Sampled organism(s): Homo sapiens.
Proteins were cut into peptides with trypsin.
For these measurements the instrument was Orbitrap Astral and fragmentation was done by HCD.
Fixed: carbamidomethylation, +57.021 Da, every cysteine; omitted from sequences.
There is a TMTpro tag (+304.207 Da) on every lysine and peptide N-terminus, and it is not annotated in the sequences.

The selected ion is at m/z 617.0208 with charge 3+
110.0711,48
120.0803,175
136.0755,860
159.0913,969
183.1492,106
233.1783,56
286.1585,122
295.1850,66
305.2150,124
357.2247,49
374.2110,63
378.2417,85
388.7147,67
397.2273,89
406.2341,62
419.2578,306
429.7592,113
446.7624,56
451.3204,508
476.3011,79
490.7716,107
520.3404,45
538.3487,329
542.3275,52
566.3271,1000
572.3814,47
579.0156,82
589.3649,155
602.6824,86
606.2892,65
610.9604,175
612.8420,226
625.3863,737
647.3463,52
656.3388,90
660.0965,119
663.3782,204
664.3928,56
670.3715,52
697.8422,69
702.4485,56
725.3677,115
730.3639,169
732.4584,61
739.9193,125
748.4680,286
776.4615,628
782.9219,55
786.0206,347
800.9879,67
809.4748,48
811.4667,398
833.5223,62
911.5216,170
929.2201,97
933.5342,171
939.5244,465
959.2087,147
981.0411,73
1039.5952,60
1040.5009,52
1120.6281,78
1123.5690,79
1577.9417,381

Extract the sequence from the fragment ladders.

A neutral mass of 1848.041 Da follows from the precursor at m/z 617.0208 with charge 3+.

y series, reading in from the C-terminus, initial value water plus a proton (19.018):
y1 451.3204: +432.3026 = K(+304.21)
y2 538.3487: +87.0283 = S
y3 625.3863: +87.0376 = S
y4 811.4667: +186.0804 = W
Final y -> MH+: 1037.58 = an unassigned stretch

b-ion ladder, read starting at the N-terminus, from a single proton (1.007):
b1 419.2578: +418.2505 = N with the terminal +304.21
b2 566.3271: +147.0693 = F
b3 663.3782: +97.0511 = P
b4 776.4615: +113.0833 = L/I
b5 939.5244: +163.0629 = Y

From b 939.5244, y 811.4667 and the neutral mass: 99.06 = V

Spectrum assigned to NFPIYVWSSK (calc. 1848.043 Da). The mass differences alone cannot distinguish L from I.

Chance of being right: 0.99
Ions assigned:
* 120.08 = imm(F)
* 136.08 = imm(Y)
* 159.09 = imm(W)
* 305.22 = intact tag
* 397.23 = y4-18^2+
* 406.23 = y4^2+
* 419.26 = b1
* 446.76 = y5-18^2+
* 451.32 = y1
* 520.34 = y2-18
* 538.35 = y2
* 566.33 = b2
* 625.39 = y3
* 663.38 = b3
* 748.47 = a4
* 776.46 = b4
* 811.47 = y4
* 939.52 = b5